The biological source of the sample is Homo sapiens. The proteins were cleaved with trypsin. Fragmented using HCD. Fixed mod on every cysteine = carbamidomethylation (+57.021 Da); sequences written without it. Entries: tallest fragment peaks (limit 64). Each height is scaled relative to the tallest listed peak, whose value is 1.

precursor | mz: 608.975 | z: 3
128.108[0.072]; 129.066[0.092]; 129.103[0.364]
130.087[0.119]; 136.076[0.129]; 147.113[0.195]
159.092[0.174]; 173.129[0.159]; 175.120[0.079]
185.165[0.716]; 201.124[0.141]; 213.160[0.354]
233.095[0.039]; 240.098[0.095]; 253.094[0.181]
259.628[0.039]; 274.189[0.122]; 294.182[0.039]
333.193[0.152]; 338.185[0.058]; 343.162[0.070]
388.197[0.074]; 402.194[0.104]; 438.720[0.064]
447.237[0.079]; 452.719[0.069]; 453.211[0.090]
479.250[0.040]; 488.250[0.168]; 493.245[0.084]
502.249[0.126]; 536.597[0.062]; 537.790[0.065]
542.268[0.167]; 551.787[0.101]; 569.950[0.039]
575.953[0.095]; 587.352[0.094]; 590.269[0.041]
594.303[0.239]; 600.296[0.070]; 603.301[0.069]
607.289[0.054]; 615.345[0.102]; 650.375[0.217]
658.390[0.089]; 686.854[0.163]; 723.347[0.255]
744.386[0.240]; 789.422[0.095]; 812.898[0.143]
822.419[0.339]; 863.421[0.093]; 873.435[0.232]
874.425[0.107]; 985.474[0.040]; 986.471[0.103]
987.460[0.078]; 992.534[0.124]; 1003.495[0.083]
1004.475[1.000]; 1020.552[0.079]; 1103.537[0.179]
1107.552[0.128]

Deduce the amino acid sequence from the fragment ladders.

The neutral mass is 1823.903 Da for the 3+ precursor at m/z 608.975.

y series, read from the C-terminus, beginning at water plus a proton (19.018):
y1 147.113: +128.095 = K
y2 333.193: +186.080 = W
y3 447.237: +114.044 = N
y4 594.303: +147.066 = F
y5 723.347: +129.044 = E
y6 822.419: +99.072 = V
y8 992.534: +170.115 = maybe A + V, or G + L/I; order not shown
y9 1107.552: +115.018 = D
MH+ exceeds the last y ion by 717.36, corresponding to an open gap

b ladder (N-terminus first), start = proton (1.007):
b2 201.124: +200.117 = maybe L/I + S, or T + V; order not shown
b3 338.185: +137.061 = H
b4 453.211: +115.026 = D
b5 590.269: +137.058 = H
b ion 1003.495: +413.226 = an open gap

Between the cleavages of b 590.269 and y 1107.552, by the precursor mass: 128.10 = K

So far the sequence reads {200.117}HDHKD{170.115}VEFNWK, with masses in place of the unread parts.

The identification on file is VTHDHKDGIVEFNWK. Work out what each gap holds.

VT weighs 200.116, for the gap of 200.117.
GI weighs 170.106, for the gap of 170.115.
Calculated mass 1823.895 Da; observed 1823.903 Da.

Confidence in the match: 0.99
Interpreted peaks:
147.11 y1
333.19 y2
447.24 y3
594.30 y4
723.35 y5
822.42 y6
992.53 y8
1107.55 y9
686.85 y11 2+
812.90 y13 2+
542.27 y13 3+
863.42 y14 2+
575.95 y14 3+
201.12 b2
338.19 b3
453.21 b4
590.27 b5
1003.50 b9
502.25 b9 2+
551.79 b10 2+
129.10 y1-H2O
130.09 y1-NH3
488.25 y8-NH3 2+
986.47 b9-NH3
493.25 b9-H2O 2+
173.13 a2
603.30 prec-NH3 3+
159.09 Imm-W